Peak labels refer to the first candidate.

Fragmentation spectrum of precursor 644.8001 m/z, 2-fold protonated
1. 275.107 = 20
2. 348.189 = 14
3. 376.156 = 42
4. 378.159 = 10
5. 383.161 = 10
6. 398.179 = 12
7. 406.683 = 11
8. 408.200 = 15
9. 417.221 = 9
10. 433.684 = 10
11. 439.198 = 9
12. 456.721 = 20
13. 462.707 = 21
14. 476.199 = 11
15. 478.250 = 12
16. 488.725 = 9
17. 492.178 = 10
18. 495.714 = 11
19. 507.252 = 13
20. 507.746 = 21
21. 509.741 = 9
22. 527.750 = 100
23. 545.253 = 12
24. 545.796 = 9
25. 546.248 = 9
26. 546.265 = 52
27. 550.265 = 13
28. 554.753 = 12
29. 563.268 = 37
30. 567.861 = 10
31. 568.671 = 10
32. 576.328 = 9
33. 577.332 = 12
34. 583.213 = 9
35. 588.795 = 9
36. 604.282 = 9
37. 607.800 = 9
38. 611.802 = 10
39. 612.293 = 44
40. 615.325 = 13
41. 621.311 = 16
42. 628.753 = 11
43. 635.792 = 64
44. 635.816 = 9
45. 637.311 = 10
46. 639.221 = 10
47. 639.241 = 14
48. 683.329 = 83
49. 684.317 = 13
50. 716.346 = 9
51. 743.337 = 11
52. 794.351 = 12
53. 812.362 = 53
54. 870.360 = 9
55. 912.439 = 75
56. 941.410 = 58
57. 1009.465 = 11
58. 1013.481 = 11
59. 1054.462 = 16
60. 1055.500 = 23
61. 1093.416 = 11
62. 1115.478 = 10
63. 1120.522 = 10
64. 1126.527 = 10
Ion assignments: 348.189 -> b3, 398.179 -> y6-NH3^2, 406.683 -> y6^2, 417.221 -> y3, 527.750 -> y8^2, 546.265 -> y4, 554.753 -> y9-NH3^2, 563.268 -> y9^2, 635.792 -> precursor-H2O^2, 683.329 -> y5, 743.337 -> b6, 794.351 -> y6-H2O, 812.362 -> y6, 941.410 -> y7
ID: YALEEHENQR
Chance of being right: 0.99
Modified residues: none; Molecular formula: C54H81N17O20; Monoisotopic mass: 1287.5844 Da; Intensity explained: 42%; Cleavages seen: 7 of 9; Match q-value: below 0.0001; Protein: Protein unc-13 homolog C (UNC13C, Q8NB66); Organism: Homo sapiens; Observed mass: 1287.586 Da; Residues whose order the peaks leave open: N8-R10

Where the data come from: The sample was prepared from Homo sapiens. Sample conditions: material: cerebral cortex; clinical group: chronic traumatic encephalopathy; extract: sarkosyl-insoluble fraction. The proteins were cleaved with trypsin. Acquired on timsTOF Pro.